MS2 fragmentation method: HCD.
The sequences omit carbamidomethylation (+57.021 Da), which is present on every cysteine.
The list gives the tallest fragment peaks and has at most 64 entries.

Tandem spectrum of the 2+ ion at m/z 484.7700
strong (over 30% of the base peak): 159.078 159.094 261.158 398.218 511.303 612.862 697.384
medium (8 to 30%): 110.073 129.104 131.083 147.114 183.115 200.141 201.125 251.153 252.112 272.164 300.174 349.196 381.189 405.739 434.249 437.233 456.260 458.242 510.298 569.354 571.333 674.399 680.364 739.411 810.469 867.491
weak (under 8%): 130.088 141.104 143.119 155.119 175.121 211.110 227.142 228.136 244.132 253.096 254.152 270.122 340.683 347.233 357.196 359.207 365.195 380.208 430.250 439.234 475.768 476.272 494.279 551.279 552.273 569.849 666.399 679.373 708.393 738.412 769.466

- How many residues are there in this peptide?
  8 residues long.

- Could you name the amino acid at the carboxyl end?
  K, that is, lysine.

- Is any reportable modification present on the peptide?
  No, none to report.

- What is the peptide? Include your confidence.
  TGLWLHNK
Reliability: 99%

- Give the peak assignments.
  147.114 -> y1 | 261.158 -> y2 | 398.218 -> y3 | 511.303 -> y4 | 697.384 -> y5 | 349.196 -> y5 2+ | 810.469 -> y6 | 405.739 -> y6 2+ | 867.491 -> y7 | 434.249 -> y7 2+ | 159.078 -> b2 | 272.164 -> b3 | 458.242 -> b4 | 571.333 -> b5 | 708.393 -> b6 | 129.104 -> y1-H2O | 130.088 -> y1-NH3 | 244.132 -> y2-NH3 | 380.208 -> y3-H2O | 381.189 -> y3-NH3 | 494.279 -> y4-NH3 | 680.364 -> y5-NH3 | 340.683 -> y5-NH3 2+ | 254.152 -> b3-H2O | 131.083 -> a2 | 430.250 -> a4 | 475.768 -> parent-H2O 2+ | 251.153 -> internal LH | 252.112 -> internal HN | 300.174 -> internal LW | 357.196 -> internal GLW | 365.195 -> internal LHN | 437.233 -> internal WLH | 551.279 -> internal WLHN | 110.073 -> imm. H | 159.094 -> imm. W

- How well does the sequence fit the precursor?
  Against the calculated m/z of 484.7693, the error is +1.5 ppm.

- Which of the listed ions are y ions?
  y1, y2, y3, y4, y5, y6 and y7.

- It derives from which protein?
  Negative elongation factor A (NELFA, Q9H3P2), residues 9 to 16.